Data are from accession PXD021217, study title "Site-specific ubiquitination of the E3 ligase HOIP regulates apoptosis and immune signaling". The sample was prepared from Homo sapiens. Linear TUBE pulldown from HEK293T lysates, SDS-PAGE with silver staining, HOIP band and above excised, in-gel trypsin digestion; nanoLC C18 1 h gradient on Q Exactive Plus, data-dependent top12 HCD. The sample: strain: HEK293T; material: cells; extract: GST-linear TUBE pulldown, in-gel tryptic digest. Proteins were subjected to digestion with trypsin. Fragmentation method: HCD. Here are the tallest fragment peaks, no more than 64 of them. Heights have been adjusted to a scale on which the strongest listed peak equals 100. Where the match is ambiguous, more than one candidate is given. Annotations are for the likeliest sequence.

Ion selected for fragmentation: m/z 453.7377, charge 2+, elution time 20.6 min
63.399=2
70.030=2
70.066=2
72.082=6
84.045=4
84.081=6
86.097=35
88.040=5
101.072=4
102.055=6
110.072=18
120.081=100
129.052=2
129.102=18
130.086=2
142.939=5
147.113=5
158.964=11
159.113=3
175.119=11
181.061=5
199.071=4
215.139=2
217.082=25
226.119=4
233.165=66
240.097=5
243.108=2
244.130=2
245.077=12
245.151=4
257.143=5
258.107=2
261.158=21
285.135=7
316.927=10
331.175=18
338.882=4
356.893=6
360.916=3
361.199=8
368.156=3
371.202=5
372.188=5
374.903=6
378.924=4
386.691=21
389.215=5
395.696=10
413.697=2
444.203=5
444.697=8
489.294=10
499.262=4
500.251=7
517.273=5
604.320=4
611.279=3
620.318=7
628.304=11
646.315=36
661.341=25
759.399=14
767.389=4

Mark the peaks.
m/z 147.113: y1
m/z 389.215: y3
m/z 517.273: y4
m/z 759.399: y6
m/z 261.158: b2
m/z 646.315: b5
m/z 129.102: y1-H2O
m/z 130.086: y1-NH3
m/z 244.130: y2-NH3
m/z 499.262: y4-H2O
m/z 371.202: y6-H2O^2+
m/z 372.188: b3-H2O
m/z 500.251: b4-H2O
m/z 628.304: b5-H2O
m/z 233.165: a2
m/z 240.097: int. EQ-H2O
m/z 243.108: int. QN
m/z 258.107: int. EQ
m/z 84.045: immonium E-H2O
m/z 84.081: immonium K-NH3
m/z 86.097: immonium L/I
m/z 101.072: immonium Q
m/z 102.055: immonium E
m/z 120.081: immonium F

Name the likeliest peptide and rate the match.
FLEQQNK [0.99]

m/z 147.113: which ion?
mz=147.113; ion=y1; description=the last residue (K), charge 1+

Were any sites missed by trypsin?
No, none.